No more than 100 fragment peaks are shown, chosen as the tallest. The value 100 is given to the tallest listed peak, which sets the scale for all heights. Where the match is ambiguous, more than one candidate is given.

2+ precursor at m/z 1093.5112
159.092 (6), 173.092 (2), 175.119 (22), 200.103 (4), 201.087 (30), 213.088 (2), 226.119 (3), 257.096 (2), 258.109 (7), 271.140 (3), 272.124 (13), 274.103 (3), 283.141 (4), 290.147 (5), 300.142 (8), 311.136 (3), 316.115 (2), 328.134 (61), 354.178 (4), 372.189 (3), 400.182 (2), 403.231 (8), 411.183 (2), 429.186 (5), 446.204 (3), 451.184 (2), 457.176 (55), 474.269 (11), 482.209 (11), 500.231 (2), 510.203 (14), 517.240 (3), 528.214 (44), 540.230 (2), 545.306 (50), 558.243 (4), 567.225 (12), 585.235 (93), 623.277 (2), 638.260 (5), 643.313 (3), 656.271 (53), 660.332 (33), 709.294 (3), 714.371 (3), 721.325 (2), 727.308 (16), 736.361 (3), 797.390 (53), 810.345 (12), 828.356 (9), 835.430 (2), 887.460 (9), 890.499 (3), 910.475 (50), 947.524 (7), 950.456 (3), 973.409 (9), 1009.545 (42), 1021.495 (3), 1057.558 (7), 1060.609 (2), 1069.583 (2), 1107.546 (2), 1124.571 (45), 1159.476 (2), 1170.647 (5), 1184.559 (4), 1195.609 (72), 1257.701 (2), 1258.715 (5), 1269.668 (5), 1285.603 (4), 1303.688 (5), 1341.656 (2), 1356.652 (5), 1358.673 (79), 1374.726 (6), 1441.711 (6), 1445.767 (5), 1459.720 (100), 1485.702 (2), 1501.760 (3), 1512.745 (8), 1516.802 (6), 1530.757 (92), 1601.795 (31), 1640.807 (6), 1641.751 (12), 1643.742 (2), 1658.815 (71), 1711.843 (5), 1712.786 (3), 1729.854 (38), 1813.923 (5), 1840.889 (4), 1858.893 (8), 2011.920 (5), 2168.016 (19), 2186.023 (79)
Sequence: C[Pyro-carbamidomethyl]LAEAGAATYADVLHDAALDR
Match confidence: 75%
Peak assignments: [(175.119, "y(1)"), (290.147, "y(2)"), (403.231, "y(3)"), (474.269, "y(4)"), (545.306, "y(5)"), (660.332, "y(6)"), (797.390, "y(7)"), (910.475, "y(8)"), (1009.545, "y(9)"), (1124.571, "y(10)"), (1195.609, "y(11)"), (1358.673, "y(12)"), (1459.720, "y(13)"), (1530.757, "y(14)"), (1601.795, "y(15)"), (1658.815, "y(16)"), (1729.854, "y(17)"), (1858.893, "y(18)"), (257.096, "b(2)"), (328.134, "b(3)"), (457.176, "b(4)"), (528.214, "b(5)"), (585.235, "b(6)"), (656.271, "b(7)"), (727.308, "b(8)"), (828.356, "b(9)"), (2011.920, "b(20)"), (1107.546, "y(10)-17"), (1341.656, "y(12)-17"), (1441.711, "y(13)-18"), (1512.745, "y(14)-18"), (1640.807, "y(16)-18"), (1711.843, "y(17)-18"), (1840.889, "y(18)-18"), (510.203, "b(5)-18"), (567.225, "b(6)-18"), (638.260, "b(7)-18"), (709.294, "b(8)-18"), (810.345, "b(9)-18"), (973.409, "b(10)-18"), (1159.476, "b(12)-18"), (300.142, "a(3)"), (2186.023, "precursor"), (173.092, "int AT"), (200.103, "int AGA"), (201.087, "int AE"), (258.109, "int EAG"), (271.140, "int AGAA"), (272.124, "int AEA"), (451.184, "int TYAD")]

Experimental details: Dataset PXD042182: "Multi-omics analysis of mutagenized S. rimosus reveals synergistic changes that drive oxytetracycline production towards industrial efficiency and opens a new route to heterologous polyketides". Organism of origin: Streptomyces rimosus subsp. rimosus. Recorded for this sample: material: cells. Digest: trypsin. Acquired on Q Exactive HF. Multiply charged fragments may be listed at their singly charged m/z, since the data were charge-deconvoluted.